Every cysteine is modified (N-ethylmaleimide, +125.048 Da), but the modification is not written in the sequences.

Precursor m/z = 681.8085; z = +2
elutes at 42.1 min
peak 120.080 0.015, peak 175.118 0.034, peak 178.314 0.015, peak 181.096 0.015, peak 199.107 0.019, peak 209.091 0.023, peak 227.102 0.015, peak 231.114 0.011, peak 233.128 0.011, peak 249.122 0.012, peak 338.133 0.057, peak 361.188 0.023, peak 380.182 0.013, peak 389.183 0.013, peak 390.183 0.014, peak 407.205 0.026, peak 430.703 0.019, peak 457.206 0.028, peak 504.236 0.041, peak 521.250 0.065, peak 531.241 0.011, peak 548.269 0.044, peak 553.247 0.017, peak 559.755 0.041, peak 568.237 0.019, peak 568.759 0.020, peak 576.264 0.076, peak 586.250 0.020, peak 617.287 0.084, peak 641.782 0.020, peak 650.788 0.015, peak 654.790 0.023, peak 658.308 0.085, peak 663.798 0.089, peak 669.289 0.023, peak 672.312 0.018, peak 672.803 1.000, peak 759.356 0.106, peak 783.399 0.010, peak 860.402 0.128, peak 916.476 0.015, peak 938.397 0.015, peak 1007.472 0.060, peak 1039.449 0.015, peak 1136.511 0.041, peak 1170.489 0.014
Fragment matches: {"y1": 175.118, "y3": 407.205, "y4": 521.250, "y5": 658.308, "y6": 759.356, "y6++": 380.182, "y7": 860.402, "y7++": 430.703, "y8": 1007.472, "y8++": 504.236, "y9": 1136.511, "y9++": 568.759, "y10++": 617.287, "b2": 227.102, "y3-NH3": 390.183, "y9-H2O++": 559.755, "b2-H2O": 209.091, "b3-H2O": 338.133, "b5-H2O": 586.250, "b8-H2O": 938.397, "b9-H2O": 1039.449, "b10-H2O": 1170.489, "a2": 199.107, "parent-H2O++": 672.803, "FT-H2O internal": 231.114, "FT internal": 249.122, "PEFTT internal": 576.264, "imm. F": 120.080}
Ranked matches:
  EPEFTTHNTMR (very strong, 99%)
PTMs: none
Calculated monoisotopic mass: 1361.6034 Da
Mass error: -0.7 ppm
Backbone bonds with an ion: 9 of 10
Neutral mass: 1361.602 Da
Residues the ladder does not order: T9-M10

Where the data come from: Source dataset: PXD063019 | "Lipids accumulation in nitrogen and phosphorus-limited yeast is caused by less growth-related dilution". Organisms in this study: Yarrowia lipolytica and Rhodotorula toruloides. Sample details: strain: IFO0880; material: cells; method: label-free data-dependent acquisition, Orbitrap Fusion Lumos. enzyme=trypsin. Ions fragmented via HCD.